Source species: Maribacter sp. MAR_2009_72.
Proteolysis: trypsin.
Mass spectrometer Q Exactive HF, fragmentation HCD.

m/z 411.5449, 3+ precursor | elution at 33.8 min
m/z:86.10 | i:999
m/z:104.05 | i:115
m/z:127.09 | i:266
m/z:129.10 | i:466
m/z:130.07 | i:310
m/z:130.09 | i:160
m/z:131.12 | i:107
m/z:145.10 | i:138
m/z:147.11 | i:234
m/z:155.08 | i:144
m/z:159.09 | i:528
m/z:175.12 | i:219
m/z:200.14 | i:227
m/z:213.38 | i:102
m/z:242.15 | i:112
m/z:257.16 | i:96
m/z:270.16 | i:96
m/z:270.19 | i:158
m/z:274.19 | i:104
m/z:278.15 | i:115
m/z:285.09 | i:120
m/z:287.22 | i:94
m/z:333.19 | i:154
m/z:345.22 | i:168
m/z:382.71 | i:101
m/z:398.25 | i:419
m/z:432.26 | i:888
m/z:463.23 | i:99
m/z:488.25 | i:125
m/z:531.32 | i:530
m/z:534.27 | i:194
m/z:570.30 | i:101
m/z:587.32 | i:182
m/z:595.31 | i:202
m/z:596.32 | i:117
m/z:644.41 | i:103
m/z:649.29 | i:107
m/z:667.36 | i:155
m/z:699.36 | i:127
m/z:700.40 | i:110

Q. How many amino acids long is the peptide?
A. 10 amino acid residues.

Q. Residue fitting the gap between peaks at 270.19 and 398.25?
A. With a residue mass of 128.06, glutamine (Q) matches the gap of 128.06.

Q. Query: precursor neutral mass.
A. 1231.613 Da, which is the difference m/z − 1.00728 multiplied by 3.

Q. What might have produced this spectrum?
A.
1) RLQWDAANMK (prob. 0.99)

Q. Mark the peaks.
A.
- 86.10: imm L/I
- 104.05: imm M
- 127.09: b2-NH3++
- 129.10: y1-H2O
- 130.09: y1-NH3
- 147.11: y1
- 159.09: imm W
- 242.15: LQ internal
- 270.19: b2
- 278.15: y2
- 398.25: b3
- 463.23: y4
- 534.27: y5
- 649.29: y6
- 699.36: b5
Another precursor seems to contribute: MKEVVIVSAVR (3+, m/z 410.91): y1 175.12, y2 274.19, y3 345.22, y4 432.26, b4 488.25, y5 531.32, b5 587.32, y6 644.41